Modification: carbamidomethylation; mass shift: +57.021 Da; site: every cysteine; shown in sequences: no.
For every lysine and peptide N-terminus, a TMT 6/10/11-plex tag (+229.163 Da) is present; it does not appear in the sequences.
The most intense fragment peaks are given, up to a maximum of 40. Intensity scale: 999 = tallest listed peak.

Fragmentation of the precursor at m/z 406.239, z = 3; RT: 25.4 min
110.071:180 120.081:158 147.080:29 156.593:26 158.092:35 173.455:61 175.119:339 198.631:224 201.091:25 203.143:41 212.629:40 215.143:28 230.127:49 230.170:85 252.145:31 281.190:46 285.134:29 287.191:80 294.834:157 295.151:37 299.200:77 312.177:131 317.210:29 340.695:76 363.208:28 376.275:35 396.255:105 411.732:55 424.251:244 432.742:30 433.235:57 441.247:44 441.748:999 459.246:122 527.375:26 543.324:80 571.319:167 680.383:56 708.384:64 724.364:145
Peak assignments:
imm H 110.071
y(2)++ 156.593
y(1)-NH3 158.092
y(1) 175.119
b(2)++ 212.629
intact tag 230.170
b(1) 287.191
y(2)-NH3 295.151
y(2) 312.177
y(6)++ 340.695
a(2) 396.255
b(2) 424.251
y(6) 680.383
Best hit: GHLSAPLHR
Certainty: 90%
Runners-up: none found
Formula: C51[13C]4H90N17[15N]O13; Calculated monoisotopic mass: 1215.7039 Da; Share of listed intensity explained: 34%; Bond coverage: 5 of 8; From protein: Cell adhesion molecule CEACAM1 (CEACAM1, P13688); Position in protein: 2-10; Protein's organism: Homo sapiens; Order not shown by the fragments: S4-L7

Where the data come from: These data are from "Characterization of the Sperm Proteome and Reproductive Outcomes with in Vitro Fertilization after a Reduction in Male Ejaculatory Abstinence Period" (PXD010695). The sample was taken from Homo sapiens. The sample: material: sperm from semen; clinical group: normal. Enzyme: trypsin. Instrument used: Orbitrap Fusion. Fragmentation used: HCD.